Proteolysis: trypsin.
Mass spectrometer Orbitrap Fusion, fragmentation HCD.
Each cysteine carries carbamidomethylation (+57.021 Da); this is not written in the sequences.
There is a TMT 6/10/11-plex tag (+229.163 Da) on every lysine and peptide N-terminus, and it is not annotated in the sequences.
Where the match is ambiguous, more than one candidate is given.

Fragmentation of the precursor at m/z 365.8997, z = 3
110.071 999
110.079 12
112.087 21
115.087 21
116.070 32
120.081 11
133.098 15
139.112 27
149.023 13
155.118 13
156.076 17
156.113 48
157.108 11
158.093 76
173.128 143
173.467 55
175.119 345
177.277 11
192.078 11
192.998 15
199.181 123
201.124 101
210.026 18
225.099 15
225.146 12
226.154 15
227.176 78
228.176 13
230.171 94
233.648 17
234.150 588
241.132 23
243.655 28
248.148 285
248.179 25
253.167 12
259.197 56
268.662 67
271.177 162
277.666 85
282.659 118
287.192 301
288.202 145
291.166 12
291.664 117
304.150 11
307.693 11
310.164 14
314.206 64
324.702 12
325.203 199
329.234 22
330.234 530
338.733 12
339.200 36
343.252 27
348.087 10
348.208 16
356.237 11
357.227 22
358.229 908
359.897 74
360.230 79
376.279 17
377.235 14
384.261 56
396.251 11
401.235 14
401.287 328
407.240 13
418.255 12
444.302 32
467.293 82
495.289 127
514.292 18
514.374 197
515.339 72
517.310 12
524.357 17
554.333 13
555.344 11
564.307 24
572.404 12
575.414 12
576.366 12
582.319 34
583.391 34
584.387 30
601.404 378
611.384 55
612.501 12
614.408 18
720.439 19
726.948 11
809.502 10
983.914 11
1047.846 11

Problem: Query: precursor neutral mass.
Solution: Neutral mass = 3 × (m/z − 1.00728) = 1094.677 Da.

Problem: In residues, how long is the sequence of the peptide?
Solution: 8 residues long.

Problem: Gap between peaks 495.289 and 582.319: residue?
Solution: A difference of 87.030 is observed; it matches serine (S), residue mass 87.032.

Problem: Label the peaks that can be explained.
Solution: [(175.12, "y1 +R"), (288.20, "y2 +L"), (401.29, "y3 +L"), (514.37, "y4 +L"), (601.40, "y5 +S"), (809.50, "y7 +AH"), (287.19, "b1 +G"), (358.23, "b2 +A"), (495.29, "b3 +H"), (248.15, "b3(2+)"), (582.32, "b4 +S"), (291.66, "b4(2+)"), (348.21, "b5(2+) +L"), (157.11, "y1-H2O"), (158.09, "y1-NH3"), (271.18, "y2-NH3"), (384.26, "y3-NH3"), (583.39, "y5-H2O"), (396.25, "y7-H2O(2+)"), (564.31, "b4-H2O"), (282.66, "b4-H2O(2+)"), (339.20, "b5-H2O(2+)"), (259.20, "a1"), (330.23, "a2"), (467.29, "a3"), (359.90, "precursor-H2O(3+)"), (173.13, "int SL-CO"), (199.18, "int LL-CO"), (201.12, "int SL"), (225.10, "int HS"), (227.18, "int LL"), (314.21, "int SLL"), (110.07, "H immonium"), (112.09, "R-NH3 immonium"), (230.17, "intact tag"), (360.23, "precursor-H2O(3+) isotope")]

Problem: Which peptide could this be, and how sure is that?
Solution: GAHSLLLR
Confidence: high